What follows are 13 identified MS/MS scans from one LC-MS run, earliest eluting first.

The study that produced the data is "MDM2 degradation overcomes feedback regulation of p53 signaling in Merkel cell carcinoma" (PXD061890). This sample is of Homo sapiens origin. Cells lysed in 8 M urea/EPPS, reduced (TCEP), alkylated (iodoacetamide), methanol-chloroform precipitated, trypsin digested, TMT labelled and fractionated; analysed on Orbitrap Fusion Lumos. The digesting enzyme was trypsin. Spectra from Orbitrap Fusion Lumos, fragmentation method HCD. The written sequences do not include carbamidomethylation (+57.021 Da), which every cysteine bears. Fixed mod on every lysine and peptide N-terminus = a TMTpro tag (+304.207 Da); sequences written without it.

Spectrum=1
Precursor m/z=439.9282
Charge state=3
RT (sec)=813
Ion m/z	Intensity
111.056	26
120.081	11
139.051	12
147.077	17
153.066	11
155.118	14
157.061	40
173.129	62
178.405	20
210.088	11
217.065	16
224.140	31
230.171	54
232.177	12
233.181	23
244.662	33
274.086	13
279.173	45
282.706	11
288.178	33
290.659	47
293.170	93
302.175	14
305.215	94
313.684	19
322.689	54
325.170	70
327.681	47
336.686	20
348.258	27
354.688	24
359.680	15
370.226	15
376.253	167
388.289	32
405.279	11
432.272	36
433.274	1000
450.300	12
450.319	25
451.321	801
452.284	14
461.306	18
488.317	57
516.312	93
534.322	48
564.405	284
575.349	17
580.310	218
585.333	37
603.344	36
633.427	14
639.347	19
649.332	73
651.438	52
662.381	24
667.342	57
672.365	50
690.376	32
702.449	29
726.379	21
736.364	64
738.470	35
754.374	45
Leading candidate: AGM(ox)SSLK
How sure: 99%
Not ruled out: none close
Monoisotopic mass: 1316.7619 Da | Matched intensity: 71% | Order not shown by the fragments: none
Identified fragments: 451.32 y1, 564.41 y2, 282.71 y2^2+, 651.44 y3, 738.47 y4, 376.25 b1, 433.27 b2, 580.31 b3, 667.34 b4, 754.37 b5, 633.43 y3-H2O, 516.31 b3-CH4SO, 603.34 b4-CH4SO, 649.33 b4-H2O, 690.38 b5-CH4SO, 736.36 b5-H2O, 348.26 a1, 405.28 a2, 639.35 a4, 726.38 a5, 305.22 whole tag

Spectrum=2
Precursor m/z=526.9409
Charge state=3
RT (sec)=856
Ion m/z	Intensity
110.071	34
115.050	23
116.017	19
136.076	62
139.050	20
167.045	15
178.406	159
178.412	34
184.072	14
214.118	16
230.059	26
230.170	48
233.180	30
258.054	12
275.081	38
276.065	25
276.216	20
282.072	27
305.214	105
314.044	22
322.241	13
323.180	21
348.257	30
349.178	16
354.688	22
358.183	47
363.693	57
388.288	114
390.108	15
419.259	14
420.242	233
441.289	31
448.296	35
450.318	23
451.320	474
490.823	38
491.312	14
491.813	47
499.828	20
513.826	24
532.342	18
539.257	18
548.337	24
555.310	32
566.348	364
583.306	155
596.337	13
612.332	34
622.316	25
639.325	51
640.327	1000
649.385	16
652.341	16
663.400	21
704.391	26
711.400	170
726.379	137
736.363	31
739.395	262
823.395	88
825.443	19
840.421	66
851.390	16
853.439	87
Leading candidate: DYGVNCDK
How sure: 99%
Not ruled out: none close
Monoisotopic mass: 1577.8005 Da | Matched intensity: 74% | Species: Homo sapiens | Order not shown by the fragments: none
Identified fragments: 451.32 y1, 566.35 y2, 726.38 y3, 363.69 y3^2+, 840.42 y4, 420.24 b1, 583.31 b2, 640.33 b3, 739.40 b4, 853.44 b5, 548.34 y2-H2O, 354.69 y3-H2O^2+, 823.40 y4-NH3, 622.32 b3-H2O, 555.31 a2, 612.33 a3, 711.40 a4, 825.44 a5, 214.12 int VN, 275.08 int NC, 276.07 int CD, 390.11 int NCD, 136.08 immonium Y, 305.21 whole tag

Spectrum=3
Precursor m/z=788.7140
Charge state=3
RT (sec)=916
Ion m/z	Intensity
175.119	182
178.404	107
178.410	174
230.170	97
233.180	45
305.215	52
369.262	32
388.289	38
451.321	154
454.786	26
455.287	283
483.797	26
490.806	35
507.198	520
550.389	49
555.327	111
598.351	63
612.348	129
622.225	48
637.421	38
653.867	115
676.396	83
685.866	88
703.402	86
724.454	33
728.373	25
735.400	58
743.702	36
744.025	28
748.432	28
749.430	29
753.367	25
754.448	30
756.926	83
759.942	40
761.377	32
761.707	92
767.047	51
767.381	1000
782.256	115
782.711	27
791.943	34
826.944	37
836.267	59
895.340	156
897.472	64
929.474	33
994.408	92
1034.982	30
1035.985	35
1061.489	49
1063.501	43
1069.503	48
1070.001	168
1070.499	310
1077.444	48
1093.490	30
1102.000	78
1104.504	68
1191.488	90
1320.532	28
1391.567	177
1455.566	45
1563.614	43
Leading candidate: KGDAENM(ox)VLCDGCDR
How sure: 99%
Not ruled out: none close
Monoisotopic mass: 2363.1165 Da | Matched intensity: 56% | Species: Homo sapiens | Order not shown by the fragments: G2-D3, G12-D14
Identified fragments: 175.12 y1, 507.20 y4, 622.23 y5, 782.26 y6, 895.34 y7, 994.41 y8, 1455.57 y12, 369.26 b1^2+, 455.29 b3^2+, 490.81 b4^2+, 555.33 b5^2+, 612.35 b6^2+, 685.87 b7^2+, 735.40 b8^2+, 791.94 b9^2+, 929.47 b11^2+, 1077.44 y9-CH4SO, 1191.49 y10-CH4SO, 1320.53 y11-CH4SO, 1391.57 y12-CH4SO, 1563.61 y14-CH4SO, 767.38 parent-CH4SO^3+, 782.71 parent-H2O^3+, 305.22 whole tag

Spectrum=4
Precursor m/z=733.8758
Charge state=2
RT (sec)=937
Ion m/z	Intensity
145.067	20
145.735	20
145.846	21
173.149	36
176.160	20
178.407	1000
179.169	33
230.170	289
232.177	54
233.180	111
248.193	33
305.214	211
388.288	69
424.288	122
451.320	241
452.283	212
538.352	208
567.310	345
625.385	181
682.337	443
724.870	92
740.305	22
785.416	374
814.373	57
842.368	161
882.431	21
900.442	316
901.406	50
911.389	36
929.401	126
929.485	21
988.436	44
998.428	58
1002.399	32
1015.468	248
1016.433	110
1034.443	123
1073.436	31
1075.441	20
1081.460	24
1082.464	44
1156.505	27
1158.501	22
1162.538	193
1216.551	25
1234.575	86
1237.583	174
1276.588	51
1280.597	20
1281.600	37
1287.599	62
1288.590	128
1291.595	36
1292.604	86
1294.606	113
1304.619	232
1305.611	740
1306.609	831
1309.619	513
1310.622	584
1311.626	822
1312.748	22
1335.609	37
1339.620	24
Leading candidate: FDDCSSK
How sure: 99%
Not ruled out: none close
Monoisotopic mass: 1465.7368 Da | Matched intensity: 35% | Species: Homo sapiens | Order not shown by the fragments: none
Identified fragments: 451.32 y1, 538.35 y2, 625.39 y3, 785.42 y4, 900.44 y5, 1015.47 y6, 452.28 b1, 567.31 b2, 682.34 b3, 842.37 b4, 929.40 b5, 1016.43 b6, 882.43 y5-H2O, 911.39 b5-H2O, 998.43 b6-H2O, 424.29 a1, 814.37 a4, 901.41 a5, 988.44 a6, 724.87 parent-H2O^2+, 305.21 whole tag

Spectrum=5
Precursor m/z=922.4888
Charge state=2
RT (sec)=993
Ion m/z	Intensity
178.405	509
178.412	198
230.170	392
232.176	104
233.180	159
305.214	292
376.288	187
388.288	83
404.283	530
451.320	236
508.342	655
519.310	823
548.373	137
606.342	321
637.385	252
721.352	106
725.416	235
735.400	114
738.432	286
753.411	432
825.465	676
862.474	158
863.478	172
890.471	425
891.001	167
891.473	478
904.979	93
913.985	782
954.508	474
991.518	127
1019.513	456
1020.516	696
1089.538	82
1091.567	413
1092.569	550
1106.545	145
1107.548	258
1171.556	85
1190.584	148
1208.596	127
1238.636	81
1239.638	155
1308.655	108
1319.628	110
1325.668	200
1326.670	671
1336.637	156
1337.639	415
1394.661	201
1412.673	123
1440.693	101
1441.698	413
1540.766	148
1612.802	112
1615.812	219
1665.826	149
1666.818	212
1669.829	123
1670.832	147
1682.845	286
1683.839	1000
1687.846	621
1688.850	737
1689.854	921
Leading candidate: VDSFHESTEGK
How sure: 99%
Not ruled out: none close
Monoisotopic mass: 1842.9609 Da | Matched intensity: 45% | Species: Homo sapiens | Order not shown by the fragments: none
Identified fragments: 451.32 y1, 508.34 y2, 637.39 y3, 738.43 y4, 825.47 y5, 954.51 y6, 1091.57 y7, 1238.64 y8, 1325.67 y9, 1440.69 y10, 404.28 b1, 519.31 b2, 606.34 b3, 753.41 b4, 890.47 b5, 1019.51 b6, 1106.55 b7, 1336.64 b9, 735.40 b4-H2O, 376.29 a1, 725.42 a4, 862.47 a5, 991.52 a6, 305.21 whole tag, 863.48 a5 iso1, 891.47 b5 iso1, 1092.57 y7 iso1

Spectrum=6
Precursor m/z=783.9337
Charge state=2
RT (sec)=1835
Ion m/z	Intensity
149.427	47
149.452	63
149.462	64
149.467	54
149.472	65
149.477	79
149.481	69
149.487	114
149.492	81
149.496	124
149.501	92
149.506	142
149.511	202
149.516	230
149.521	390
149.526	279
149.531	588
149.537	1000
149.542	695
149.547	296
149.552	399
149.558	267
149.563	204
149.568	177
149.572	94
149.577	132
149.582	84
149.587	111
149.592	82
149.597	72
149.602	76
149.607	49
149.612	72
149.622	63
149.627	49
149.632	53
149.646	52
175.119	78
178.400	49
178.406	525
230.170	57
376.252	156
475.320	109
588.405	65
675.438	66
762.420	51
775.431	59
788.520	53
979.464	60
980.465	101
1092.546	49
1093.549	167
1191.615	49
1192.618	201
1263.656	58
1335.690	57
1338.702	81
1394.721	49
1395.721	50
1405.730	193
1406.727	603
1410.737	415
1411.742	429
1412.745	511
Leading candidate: AVLSLCQQTSR
How sure: 90%
Not ruled out: none close
Monoisotopic mass: 1565.8520 Da | Matched intensity: 6% | Species: Homo sapiens | Order not shown by the fragments: C6-S10
Identified fragments: 175.12 y1, 979.46 y8, 1092.55 y9, 1191.62 y10, 376.25 b1, 475.32 b2, 588.41 b3, 675.44 b4, 788.52 b5

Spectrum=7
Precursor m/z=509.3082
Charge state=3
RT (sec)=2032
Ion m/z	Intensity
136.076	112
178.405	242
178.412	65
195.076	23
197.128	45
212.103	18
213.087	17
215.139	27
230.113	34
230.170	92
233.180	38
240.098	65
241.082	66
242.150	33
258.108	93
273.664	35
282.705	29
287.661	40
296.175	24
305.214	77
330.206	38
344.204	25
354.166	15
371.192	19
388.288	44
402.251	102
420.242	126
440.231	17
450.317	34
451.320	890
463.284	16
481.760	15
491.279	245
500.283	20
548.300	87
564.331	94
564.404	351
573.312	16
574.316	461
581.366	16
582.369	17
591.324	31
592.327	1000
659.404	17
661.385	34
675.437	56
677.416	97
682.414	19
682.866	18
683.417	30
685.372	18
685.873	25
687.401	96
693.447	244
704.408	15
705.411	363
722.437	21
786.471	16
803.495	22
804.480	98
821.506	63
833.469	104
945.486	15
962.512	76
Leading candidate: DATIQELK
How sure: 99%
Not ruled out: none close
Monoisotopic mass: 1524.9009 Da | Matched intensity: 78% | Species: Homo sapiens | Order not shown by the fragments: none
Identified fragments: 451.32 y1, 564.40 y2, 282.71 y2^2+, 693.45 y3, 821.51 y4, 420.24 b1, 491.28 b2, 592.33 b3, 705.41 b4, 833.47 b5, 962.51 b6, 675.44 y3-H2O, 803.50 y4-H2O, 804.48 y4-NH3, 402.25 y4-H2O^2+, 574.32 b3-H2O, 687.40 b4-H2O, 945.49 b6-NH3, 463.28 a2, 564.33 a3, 677.42 a4, 197.13 int TI-H2O, 215.14 int TI, 230.11 int QE-CO, 240.10 int QE-H2O, 242.15 int IQ, 258.11 int QE, 371.19 int IQE, 305.21 whole tag

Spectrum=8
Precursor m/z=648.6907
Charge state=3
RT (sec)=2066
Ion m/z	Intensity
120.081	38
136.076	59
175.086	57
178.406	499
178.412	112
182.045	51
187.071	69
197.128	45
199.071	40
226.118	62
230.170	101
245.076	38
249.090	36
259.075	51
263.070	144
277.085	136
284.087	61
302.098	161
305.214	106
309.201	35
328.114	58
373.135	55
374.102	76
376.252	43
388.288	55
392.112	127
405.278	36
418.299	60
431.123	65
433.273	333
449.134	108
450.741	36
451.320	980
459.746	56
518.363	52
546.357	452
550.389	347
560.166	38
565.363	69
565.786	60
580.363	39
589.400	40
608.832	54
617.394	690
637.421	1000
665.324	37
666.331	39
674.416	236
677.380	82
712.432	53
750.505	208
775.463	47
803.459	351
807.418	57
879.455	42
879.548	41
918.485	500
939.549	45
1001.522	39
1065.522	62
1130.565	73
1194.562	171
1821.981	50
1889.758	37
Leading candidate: QLAGEDM(ox)EISVK
How sure: 99%
Not ruled out: none close
Monoisotopic mass: 1943.0531 Da | Matched intensity: 76% | Species: Homo sapiens | Order not shown by the fragments: none
Identified fragments: 451.32 y1, 550.39 y2, 637.42 y3, 750.51 y4, 879.55 y5, 433.27 b1, 546.36 b2, 617.39 b3, 674.42 b4, 803.46 b5, 918.49 b6, 1065.52 b7, 1194.56 b8, 1001.52 b7-CH4SO, 1130.57 b8-CH4SO, 405.28 a1, 518.36 a2, 589.40 a3, 775.46 a5, 187.07 int GE, 245.08 int ED, 249.09 int M(ox)E-CO, 259.08 int M(ox)E-H2O, 263.07 int DM(ox), 277.09 int M(ox)E, 284.09 int GED-H2O, 302.10 int GED, 373.14 int AGED, 374.10 int EDM(ox)-H2O, 392.11 int EDM(ox), 449.13 int GEDM(ox), 305.21 whole tag

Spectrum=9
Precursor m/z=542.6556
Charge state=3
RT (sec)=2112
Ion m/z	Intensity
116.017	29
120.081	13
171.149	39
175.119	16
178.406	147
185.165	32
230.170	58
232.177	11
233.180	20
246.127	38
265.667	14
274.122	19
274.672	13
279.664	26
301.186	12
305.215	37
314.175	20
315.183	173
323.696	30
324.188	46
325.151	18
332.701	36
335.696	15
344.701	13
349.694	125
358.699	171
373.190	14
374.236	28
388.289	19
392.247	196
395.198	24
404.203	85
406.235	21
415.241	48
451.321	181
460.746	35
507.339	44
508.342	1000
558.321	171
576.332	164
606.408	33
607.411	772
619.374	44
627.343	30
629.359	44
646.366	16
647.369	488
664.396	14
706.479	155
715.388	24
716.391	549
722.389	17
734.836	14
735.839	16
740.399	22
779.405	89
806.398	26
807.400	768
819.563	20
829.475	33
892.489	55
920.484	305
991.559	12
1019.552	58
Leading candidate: SPSACLVVGK
How sure: 99%
Not ruled out: none close
Monoisotopic mass: 1624.9468 Da | Matched intensity: 68% | Species: Homo sapiens | Order not shown by the fragments: P2-S3
Identified fragments: 451.32 y1, 508.34 y2, 607.41 y3, 706.48 y4, 819.56 y5, 392.25 b1, 576.33 b3, 647.37 b4, 807.40 b5, 920.48 b6, 1019.55 b7, 558.32 b3-H2O, 629.36 b4-H2O, 619.37 a4, 779.41 a5, 892.49 a6, 991.56 a7, 246.13 int CL-CO, 274.12 int CL, 373.19 int CLV, 305.22 whole tag

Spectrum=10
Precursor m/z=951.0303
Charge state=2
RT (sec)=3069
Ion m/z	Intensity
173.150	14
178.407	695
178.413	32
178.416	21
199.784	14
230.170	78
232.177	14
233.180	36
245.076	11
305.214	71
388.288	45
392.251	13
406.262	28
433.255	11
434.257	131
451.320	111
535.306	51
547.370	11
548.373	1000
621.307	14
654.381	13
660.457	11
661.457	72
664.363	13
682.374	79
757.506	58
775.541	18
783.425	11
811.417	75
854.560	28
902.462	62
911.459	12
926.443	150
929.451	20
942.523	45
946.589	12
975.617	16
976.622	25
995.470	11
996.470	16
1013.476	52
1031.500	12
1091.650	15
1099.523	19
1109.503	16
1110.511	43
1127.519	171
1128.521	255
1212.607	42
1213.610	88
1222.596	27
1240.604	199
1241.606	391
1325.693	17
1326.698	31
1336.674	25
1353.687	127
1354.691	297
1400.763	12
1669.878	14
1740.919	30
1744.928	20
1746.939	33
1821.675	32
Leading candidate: ETFEDSNLIPK
How sure: 99%
Not ruled out: none close
Monoisotopic mass: 1900.0439 Da | Matched intensity: 50% | Species: Homo sapiens | Order not shown by the fragments: none
Identified fragments: 451.32 y1, 548.37 y2, 661.46 y3, 975.62 y6, 434.26 b1, 535.31 b2, 682.37 b3, 811.42 b4, 926.44 b5, 1013.48 b6, 1127.52 b7, 1240.60 b8, 1353.69 b9, 664.36 b3-H2O, 995.47 b6-H2O, 1109.50 b7-H2O, 1222.60 b8-H2O, 406.26 a1, 654.38 a3, 783.43 a4, 1099.52 a7, 1212.61 a8, 1325.69 a9, 942.52 parent-NH3^2+, 245.08 int ED, 305.21 whole tag

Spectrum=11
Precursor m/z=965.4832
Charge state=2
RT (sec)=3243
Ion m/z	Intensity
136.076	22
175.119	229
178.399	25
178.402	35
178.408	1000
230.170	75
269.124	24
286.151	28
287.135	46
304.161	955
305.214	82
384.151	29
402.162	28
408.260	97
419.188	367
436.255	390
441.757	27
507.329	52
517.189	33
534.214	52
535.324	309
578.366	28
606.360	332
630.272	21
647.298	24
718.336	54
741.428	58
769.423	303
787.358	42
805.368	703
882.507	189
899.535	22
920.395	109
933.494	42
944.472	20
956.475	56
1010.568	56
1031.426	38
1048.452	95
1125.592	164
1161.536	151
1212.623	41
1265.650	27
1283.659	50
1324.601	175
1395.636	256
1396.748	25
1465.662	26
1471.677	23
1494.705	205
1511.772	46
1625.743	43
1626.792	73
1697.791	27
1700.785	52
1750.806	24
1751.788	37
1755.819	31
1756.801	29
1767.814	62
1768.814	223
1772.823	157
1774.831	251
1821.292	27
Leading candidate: MVAYLQDSALDDER
How sure: 99%
Not ruled out: none close
Monoisotopic mass: 1928.9474 Da | Matched intensity: 72% | Species: Homo sapiens | Order not shown by the fragments: none
Identified fragments: 175.12 y1, 304.16 y2, 419.19 y3, 534.21 y4, 647.30 y5, 718.34 y6, 805.37 y7, 920.40 y8, 1048.45 y9, 1161.54 y10, 1324.60 y11, 1395.64 y12, 1494.71 y13, 436.26 b1, 535.32 b2, 606.36 b3, 769.42 b4, 882.51 b5, 1010.57 b6, 1125.59 b7, 1212.62 b8, 1283.66 b9, 1396.75 b10, 1511.77 b11, 1626.79 b12, 286.15 y2-H2O, 287.14 y2-NH3, 402.16 y3-NH3, 517.19 y4-NH3, 630.27 y5-NH3, 787.36 y7-H2O, 1031.43 y9-NH3, 1265.65 b9-H2O, 408.26 a1, 507.33 a2, 578.37 a3, 741.43 a4, 956.48 parent-H2O^2+, 136.08 immonium Y, 305.21 whole tag

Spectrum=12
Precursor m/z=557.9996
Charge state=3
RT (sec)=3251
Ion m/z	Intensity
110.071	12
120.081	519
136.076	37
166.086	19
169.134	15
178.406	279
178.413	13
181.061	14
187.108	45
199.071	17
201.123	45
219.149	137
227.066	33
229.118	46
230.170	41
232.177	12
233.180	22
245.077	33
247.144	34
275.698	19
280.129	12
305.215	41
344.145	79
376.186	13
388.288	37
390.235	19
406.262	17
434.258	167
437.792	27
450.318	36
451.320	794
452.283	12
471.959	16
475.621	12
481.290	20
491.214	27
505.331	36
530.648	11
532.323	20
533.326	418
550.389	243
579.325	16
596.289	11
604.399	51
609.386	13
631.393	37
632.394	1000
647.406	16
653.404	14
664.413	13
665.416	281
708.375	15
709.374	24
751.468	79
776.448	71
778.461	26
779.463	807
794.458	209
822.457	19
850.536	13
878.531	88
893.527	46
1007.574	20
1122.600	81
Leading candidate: EVVFVEDVK
How sure: 99%
Not ruled out: none close
Monoisotopic mass: 1670.9740 Da | Matched intensity: 85% | Species: Homo sapiens | Order not shown by the fragments: none
Identified fragments: 451.32 y1, 550.39 y2, 275.70 y2^2+, 665.42 y3, 794.46 y4, 893.53 y5, 434.26 b1, 533.33 b2, 632.39 b3, 779.46 b4, 878.53 b5, 1007.57 b6, 1122.60 b7, 647.41 y3-H2O, 776.45 y4-H2O, 406.26 a1, 505.33 a2, 604.40 a3, 751.47 a4, 850.54 a5, 201.12 int VE-CO, 219.15 int VF-CO, 227.07 int ED-H2O, 229.12 int VE, 245.08 int ED, 247.14 int VF, 344.15 int VED, 376.19 int FVE, 491.21 int FVED, 120.08 immonium F, 305.22 whole tag

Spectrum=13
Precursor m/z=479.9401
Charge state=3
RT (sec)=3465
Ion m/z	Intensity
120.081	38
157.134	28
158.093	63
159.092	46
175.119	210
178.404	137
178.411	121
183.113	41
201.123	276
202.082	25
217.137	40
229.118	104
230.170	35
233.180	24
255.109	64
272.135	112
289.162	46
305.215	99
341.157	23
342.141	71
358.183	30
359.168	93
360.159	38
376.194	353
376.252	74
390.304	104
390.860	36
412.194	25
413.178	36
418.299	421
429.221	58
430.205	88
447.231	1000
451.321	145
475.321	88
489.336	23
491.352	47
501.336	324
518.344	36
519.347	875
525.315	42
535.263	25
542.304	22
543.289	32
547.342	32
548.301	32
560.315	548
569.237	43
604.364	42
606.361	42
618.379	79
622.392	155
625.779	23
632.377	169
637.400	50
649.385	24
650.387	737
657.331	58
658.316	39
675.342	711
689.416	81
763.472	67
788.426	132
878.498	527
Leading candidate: LTMLDIASNR
How sure: 99%
Not ruled out: none close
Monoisotopic mass: 1436.7982 Da | Matched intensity: 82% | Species: Homo sapiens | Order not shown by the fragments: none
Identified fragments: 175.12 y1, 289.16 y2, 376.19 y3, 447.23 y4, 560.32 y5, 675.34 y6, 788.43 y7, 418.30 b1, 519.35 b2, 650.39 b3, 763.47 b4, 878.50 b5, 158.09 y1-NH3, 272.14 y2-NH3, 358.18 y3-H2O, 359.17 y3-NH3, 429.22 y4-H2O, 430.21 y4-NH3, 542.30 y5-H2O, 543.29 y5-NH3, 657.33 y6-H2O, 658.32 y6-NH3, 501.34 b2-H2O, 632.38 b3-H2O, 390.30 a1, 491.35 a2, 622.39 a3, 201.12 int LD-CO, 202.08 int SN, 229.12 int LD, 360.16 int MLD, 305.22 whole tag